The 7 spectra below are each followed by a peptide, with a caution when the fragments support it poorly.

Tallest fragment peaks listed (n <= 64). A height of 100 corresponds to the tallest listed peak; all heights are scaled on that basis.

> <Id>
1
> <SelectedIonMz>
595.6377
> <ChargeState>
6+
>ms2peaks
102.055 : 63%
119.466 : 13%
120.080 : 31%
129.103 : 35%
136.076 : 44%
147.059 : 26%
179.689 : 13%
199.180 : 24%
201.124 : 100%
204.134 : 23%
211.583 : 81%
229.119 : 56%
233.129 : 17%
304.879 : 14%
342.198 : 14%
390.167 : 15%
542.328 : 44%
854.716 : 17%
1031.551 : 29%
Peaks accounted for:
* 102.055 = imm. E
* 129.103 = y1-H2O
* 136.076 = imm. Y
* 201.124 = a2
* 204.134 = y2
* 229.119 = b2
* 390.167 = internal PYE
* 542.328 = y6
* 1031.551 = y10
Potential peptides:
  DLC[+71.0371]LQHDVLTEEELDIILNPYEMTKPGIAGK | possible

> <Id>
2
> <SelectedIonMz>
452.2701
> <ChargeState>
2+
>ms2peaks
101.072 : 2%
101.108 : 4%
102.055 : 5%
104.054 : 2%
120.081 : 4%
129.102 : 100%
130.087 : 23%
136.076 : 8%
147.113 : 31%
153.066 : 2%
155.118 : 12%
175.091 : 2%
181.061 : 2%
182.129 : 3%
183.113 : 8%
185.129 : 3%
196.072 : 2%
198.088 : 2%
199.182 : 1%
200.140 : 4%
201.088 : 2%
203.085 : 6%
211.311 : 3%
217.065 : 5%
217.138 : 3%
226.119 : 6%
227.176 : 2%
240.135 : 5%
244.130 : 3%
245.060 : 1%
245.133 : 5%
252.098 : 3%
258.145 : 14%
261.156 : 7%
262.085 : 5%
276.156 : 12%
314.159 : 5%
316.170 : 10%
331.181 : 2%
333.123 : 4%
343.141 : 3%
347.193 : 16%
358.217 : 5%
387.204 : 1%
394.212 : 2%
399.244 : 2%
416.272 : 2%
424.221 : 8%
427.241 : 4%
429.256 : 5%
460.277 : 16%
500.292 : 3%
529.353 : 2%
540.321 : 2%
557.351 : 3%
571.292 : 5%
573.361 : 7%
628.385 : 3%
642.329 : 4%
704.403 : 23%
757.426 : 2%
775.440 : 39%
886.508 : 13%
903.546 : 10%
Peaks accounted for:
* 101.108 = a1
* 102.055 = imm. E
* 104.054 = imm. M
* 129.102 = y1-H2O
* 130.087 = y1-NH3
* 147.113 = y1
* 175.091 = internal AM-CO
* 182.129 = b2-H2O
* 183.113 = b2-NH3
* 185.129 = internal LA
* 199.182 = internal IL-CO
* 200.140 = b2
* 201.088 = internal AE
* 203.085 = internal AM
* 217.138 = internal MI-CO
* 227.176 = internal IL
* 245.133 = internal MI
* 258.145 = y2-H2O
* 276.156 = y2
* 316.170 = internal AMI
* 331.181 = b3
* 347.193 = y3
* 358.217 = internal MIL
* 427.241 = b4-NH3
* 429.256 = internal AMIL
* 460.277 = y4
* 529.353 = a5
* 540.321 = b5-NH3
* 557.351 = b5
* 573.361 = y5
* 628.385 = b6
* 704.403 = y6
* 757.426 = b7
* 775.440 = y7
Potential peptides:
  KAMILAEK | confident
Protein: Protein YloV (yloV, O34751)
Protein positions: 143-150

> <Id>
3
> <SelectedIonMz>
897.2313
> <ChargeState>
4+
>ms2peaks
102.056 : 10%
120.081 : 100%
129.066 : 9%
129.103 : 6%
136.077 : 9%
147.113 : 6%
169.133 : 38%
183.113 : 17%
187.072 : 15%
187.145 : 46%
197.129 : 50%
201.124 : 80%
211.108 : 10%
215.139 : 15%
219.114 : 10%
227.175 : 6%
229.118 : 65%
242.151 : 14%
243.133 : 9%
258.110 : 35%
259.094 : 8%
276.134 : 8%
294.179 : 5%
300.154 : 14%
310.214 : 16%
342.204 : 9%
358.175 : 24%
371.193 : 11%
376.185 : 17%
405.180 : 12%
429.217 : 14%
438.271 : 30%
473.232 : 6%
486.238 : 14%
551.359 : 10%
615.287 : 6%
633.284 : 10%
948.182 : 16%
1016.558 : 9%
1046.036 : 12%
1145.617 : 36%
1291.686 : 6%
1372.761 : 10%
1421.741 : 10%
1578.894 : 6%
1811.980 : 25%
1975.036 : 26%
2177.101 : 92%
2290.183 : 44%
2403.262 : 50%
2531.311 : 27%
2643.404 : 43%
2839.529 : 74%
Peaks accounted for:
* 102.056 = a1
* 120.081 = imm. F
* 129.066 = internal AG
* 129.103 = y1-H2O
* 136.077 = imm. Y
* 147.113 = y1
* 169.133 = internal PV-CO
* 187.072 = internal GE
* 197.129 = internal PV
* 201.124 = a2
* 211.108 = b2-H2O
* 215.139 = y4-NH3^2
* 219.114 = internal FA
* 227.175 = internal LL
* 229.118 = b2
* 242.151 = internal LQ
* 243.133 = internal EL
* 258.110 = internal AGE
* 276.134 = internal FAG
* 294.179 = internal PPV
* 300.154 = internal GEL
* 310.214 = internal LPV
* 358.175 = b3-H2O
* 371.193 = internal AGEL
* 376.185 = b3
* 405.180 = internal FAGE
* 429.217 = b4-H2O
* 438.271 = internal PVLQ
* 486.238 = b5-H2O
* 551.359 = internal PVLQL
* 633.284 = b6
* 1811.980 = y16
* 1975.036 = y17
* 2177.101 = y19
* 2290.183 = y20
* 2403.262 = y21
* 2531.311 = y22
Potential peptides:
  EVFAGELPVLQLLSDYPRPPVQSFEGDRVSIK | probable
Protein: Surfactin synthase subunit 1 (srfAA, P27206)
Protein positions: 1242-1273

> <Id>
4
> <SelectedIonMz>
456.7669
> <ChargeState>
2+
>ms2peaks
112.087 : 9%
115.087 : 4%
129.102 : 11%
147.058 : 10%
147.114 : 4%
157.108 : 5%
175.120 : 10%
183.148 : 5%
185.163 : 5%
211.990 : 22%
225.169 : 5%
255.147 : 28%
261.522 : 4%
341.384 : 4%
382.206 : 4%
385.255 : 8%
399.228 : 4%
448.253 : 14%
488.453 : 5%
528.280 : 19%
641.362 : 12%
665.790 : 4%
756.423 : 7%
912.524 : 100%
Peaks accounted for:
* 112.087 = imm. R-NH3
* 157.108 = y1-H2O
* 175.120 = y1
* 255.147 = y2-NH3
* 382.206 = b3-NH3
* 385.255 = y3
* 399.228 = b3
* 448.253 = precursor-NH3^2
* 528.280 = b4
* 641.362 = b5
* 756.423 = y6
* 912.524 = precursor
Potential peptides:
  RLEEIPR | confident
Protein: Putative protein YfkA (yfkA, O34400)
Protein positions: 71-77

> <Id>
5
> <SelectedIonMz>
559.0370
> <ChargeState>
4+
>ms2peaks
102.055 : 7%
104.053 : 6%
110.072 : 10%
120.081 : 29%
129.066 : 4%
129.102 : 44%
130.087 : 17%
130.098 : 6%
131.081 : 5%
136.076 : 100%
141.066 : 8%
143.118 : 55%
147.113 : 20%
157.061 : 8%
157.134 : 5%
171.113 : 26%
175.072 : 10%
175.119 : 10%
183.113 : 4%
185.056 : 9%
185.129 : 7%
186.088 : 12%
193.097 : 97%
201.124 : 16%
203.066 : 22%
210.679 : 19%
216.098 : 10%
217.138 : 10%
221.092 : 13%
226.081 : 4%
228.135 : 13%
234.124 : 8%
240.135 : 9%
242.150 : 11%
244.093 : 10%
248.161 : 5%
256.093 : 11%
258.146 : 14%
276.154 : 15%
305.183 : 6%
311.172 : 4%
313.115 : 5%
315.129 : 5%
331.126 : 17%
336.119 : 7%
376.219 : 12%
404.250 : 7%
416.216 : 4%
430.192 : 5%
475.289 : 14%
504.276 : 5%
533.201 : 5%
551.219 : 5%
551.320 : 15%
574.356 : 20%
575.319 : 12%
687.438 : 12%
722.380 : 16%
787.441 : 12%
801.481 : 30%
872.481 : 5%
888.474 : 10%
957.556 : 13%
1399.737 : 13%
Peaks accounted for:
* 102.055 = imm. E
* 110.072 = imm. H
* 120.081 = imm. F
* 129.066 = internal AG
* 129.102 = y1-H2O
* 130.087 = y1-NH3
* 136.076 = imm. Y
* 143.118 = internal GI-CO
* 147.113 = y1
* 157.134 = internal IA-CO
* 171.113 = internal GI
* 175.072 = internal DS-CO
* 185.056 = internal DS-H2O
* 185.129 = internal IA
* 186.088 = internal AN
* 193.097 = a2
* 203.066 = internal DS
* 216.098 = internal SAG
* 221.092 = b2
* 226.081 = internal NE-H2O
* 242.150 = internal AGI
* 244.093 = internal NE
* 258.146 = y2-H2O
* 276.154 = y2
* 315.129 = internal ANE
* 331.126 = internal DSAG
* 336.119 = b3
* 404.250 = y3
* 533.201 = b6-H2O
* 551.320 = y4
* 787.441 = y6
* 957.556 = y8
* 1399.737 = y12
Potential peptides:
  GYDSAGIAVANEQGIHVFKEK | confident
Protein: Glutamine--fructose-6-phosphate aminotransferase [isomerizing] (glmS, P0CI73)
Protein positions: 28-48

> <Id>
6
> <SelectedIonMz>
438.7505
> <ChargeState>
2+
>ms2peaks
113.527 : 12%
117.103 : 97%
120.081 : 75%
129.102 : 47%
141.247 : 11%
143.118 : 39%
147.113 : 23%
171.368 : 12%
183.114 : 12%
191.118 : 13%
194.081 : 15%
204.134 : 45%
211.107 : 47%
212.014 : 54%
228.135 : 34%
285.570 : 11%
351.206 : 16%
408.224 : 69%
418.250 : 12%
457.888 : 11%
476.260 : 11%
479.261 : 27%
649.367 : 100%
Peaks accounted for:
* 120.081 = imm. F
* 129.102 = y1-H2O
* 147.113 = y1
* 204.134 = y2
* 211.107 = b2-NH3
* 228.135 = b2
* 351.206 = y3
* 408.224 = y4
* 479.261 = y5
* 649.367 = y7
Potential peptides:
  VQGLAGFGK | confident
Protein: DNA polymerase/3'-5' exonuclease PolX (polX, P94544)
Protein positions: 125-133

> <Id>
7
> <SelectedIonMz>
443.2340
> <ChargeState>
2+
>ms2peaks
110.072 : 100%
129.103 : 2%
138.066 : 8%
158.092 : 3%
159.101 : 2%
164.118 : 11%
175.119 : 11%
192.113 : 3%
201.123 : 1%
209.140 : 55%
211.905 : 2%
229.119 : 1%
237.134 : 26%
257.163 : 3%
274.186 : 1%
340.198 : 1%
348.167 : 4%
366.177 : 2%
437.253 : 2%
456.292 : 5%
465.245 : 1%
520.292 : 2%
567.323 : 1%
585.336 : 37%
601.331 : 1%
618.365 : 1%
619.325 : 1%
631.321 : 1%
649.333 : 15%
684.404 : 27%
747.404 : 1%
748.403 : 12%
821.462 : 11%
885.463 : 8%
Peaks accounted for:
* 110.072 = imm. H
* 158.092 = y1-NH3
* 175.119 = y1
* 201.123 = internal VE-CO
* 209.140 = a2
* 229.119 = internal VE
* 237.134 = b2
* 257.163 = y2-NH3
* 274.186 = y2
* 348.167 = b3-H2O
* 366.177 = b3
* 437.253 = a4
* 456.292 = y4-CH4SO
* 465.245 = b4
* 520.292 = y4
* 585.336 = y5-CH4SO
* 631.321 = y5-H2O
* 649.333 = y5
* 684.404 = y6-CH4SO
* 748.403 = y6
* 885.463 = precursor
Potential peptides:
  HVEVM[+15.9949]VR | confident
Protein: DNA-directed RNA polymerase subunit beta' (rpoC, P37871)
Protein positions: 1066-1072

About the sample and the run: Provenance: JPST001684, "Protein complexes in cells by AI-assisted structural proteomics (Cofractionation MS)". The sample was prepared from Bacillus subtilis subsp. subtilis str. 168. Protein digestion was performed with trypsin. The instrument in this experiment was Q Exactive.